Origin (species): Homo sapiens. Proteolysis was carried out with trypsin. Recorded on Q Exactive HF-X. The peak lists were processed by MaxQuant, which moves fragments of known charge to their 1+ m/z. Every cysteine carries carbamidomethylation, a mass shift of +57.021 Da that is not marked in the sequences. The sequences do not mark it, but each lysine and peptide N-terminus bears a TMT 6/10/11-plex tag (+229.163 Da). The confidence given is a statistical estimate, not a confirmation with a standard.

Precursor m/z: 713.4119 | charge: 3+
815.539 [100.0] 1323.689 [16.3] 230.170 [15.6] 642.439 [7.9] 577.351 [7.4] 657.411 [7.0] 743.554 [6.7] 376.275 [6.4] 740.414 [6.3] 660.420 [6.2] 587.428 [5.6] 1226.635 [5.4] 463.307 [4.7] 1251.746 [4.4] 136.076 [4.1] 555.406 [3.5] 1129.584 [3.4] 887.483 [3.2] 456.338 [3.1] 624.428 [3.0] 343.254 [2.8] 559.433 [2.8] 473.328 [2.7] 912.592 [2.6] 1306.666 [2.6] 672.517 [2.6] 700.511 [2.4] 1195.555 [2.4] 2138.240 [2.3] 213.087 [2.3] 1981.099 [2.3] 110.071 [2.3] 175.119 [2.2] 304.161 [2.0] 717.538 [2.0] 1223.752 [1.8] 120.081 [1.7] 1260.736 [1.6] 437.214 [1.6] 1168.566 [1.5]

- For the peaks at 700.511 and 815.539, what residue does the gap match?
  Spacing 115.028 -> aspartate (D), residue mass 115.027.

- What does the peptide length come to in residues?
  Its length is 13 residues.

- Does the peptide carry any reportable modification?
  Negative.

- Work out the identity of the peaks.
  - imm. F, 120.081
- imm. Y, 136.076
- internal DP, 213.087
- cleaved tag, 230.170
- y1, 376.275
- internal PPGGQ, 437.214
- y2, 463.307
- a1, 559.433
- y3, 577.351
- b1, 587.428
- a2, 672.517
- b2, 700.511
- y4, 740.414
- b3, 815.539
- y5, 887.483
- b4, 912.592
- y8, 1129.584
- a8, 1223.752
- y9, 1226.635
- b8, 1251.746
- y10-NH3, 1306.666
- y10, 1323.689

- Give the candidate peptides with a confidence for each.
  - KLDPPGGQFYNSK (high)

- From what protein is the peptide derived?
  CD2 antigen cytoplasmic tail-binding protein 2 (CD2BP2, O95400), residues 321 to 333.